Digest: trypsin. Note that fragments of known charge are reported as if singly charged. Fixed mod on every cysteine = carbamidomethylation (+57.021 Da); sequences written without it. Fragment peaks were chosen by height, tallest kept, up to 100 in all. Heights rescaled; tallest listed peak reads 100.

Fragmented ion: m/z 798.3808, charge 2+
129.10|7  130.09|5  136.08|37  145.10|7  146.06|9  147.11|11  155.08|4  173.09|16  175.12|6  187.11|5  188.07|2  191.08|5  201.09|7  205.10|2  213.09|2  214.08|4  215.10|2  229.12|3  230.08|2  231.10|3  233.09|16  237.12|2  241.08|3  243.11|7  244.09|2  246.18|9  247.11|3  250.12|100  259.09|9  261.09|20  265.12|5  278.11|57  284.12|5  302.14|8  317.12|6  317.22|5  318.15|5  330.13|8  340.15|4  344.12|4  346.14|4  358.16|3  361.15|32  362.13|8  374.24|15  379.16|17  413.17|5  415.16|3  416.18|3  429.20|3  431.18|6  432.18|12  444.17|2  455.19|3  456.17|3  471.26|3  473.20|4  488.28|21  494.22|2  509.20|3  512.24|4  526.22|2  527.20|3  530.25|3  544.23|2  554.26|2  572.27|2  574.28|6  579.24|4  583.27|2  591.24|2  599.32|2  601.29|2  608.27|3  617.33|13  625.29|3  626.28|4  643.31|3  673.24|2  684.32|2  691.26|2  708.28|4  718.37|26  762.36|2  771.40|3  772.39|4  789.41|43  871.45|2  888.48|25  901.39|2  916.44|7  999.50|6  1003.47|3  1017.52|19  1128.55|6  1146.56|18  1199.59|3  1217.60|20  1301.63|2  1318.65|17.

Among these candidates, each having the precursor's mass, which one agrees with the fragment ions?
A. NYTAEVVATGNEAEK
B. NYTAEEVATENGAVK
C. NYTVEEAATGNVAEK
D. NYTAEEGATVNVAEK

Answer B: NYTAEEVATENGAVK.

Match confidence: near certain, 99%
Peak assignments:
250.12,a2
278.11,b2
789.41,y8
136.08,imm. Y
361.15,b3-H2O
718.37,y7
888.48,y9
488.28,y5
1217.60,y12
261.09,b2-NH3
1017.52,y10
1146.56,y11
1318.65,y13
379.16,b3
173.09,internal TA
374.24,y4
617.33,y6
432.18,b4-H2O
147.11,y1
246.18,y2
259.09,internal EE
302.14,internal TAE
330.13,internal AEE
362.13,b3-NH3
201.09,internal AE
145.10,internal TA-CO
129.10,y1-H2O
243.11,internal NGA
431.18,internal TAEE
999.50,y10-H2O
1128.55,y11-H2O
284.12,internal TAE-H2O
265.12,internal YT
130.09,y1-NH3
317.22,y3
579.24,b5
772.39,y8-NH3
155.08,internal TA-H2O
708.28,b6
340.15,internal EEV-H2O
358.16,internal EEV
429.20,internal AEEV
247.11,internal YT-H2O
231.10,internal TE
241.08,internal EE-H2O
771.40,y8-H2O
1199.59,y12-H2O
416.18,internal ATEN
229.12,internal EV
244.09,internal EN
599.32,y6-H2O
1301.63,y13-NH3
691.26,b6-NH3
237.12,internal YT-CO
213.09,internal TE-H2O
871.45,y9-NH3